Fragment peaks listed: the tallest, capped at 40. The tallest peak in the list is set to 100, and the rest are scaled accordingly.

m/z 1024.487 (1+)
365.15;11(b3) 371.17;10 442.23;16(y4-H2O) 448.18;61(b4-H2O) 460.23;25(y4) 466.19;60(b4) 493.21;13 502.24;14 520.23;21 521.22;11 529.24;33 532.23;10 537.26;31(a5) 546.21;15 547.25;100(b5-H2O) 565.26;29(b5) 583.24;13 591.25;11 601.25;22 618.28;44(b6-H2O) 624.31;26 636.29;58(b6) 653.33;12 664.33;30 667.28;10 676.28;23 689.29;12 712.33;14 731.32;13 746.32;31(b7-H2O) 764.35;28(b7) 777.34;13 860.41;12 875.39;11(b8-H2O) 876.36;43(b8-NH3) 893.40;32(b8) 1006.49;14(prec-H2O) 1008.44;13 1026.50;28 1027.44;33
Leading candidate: SYNTVAQEL
Assignment confidence: 99%
PTMs: none | Elemental formula: C44H69N11O17 | Theoretical neutral mass: 1023.4873 Da | Share of listed intensity explained: 59% | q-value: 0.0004 | Protein: Protein SON (SON, P18583) | Precursor neutral mass: 1023.480 Da

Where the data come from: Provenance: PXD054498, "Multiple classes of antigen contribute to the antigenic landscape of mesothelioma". organism=Homo sapiens. The analysis was done without digesting the sample with a protease. The data come from Bruker Daltonics timsTOF series.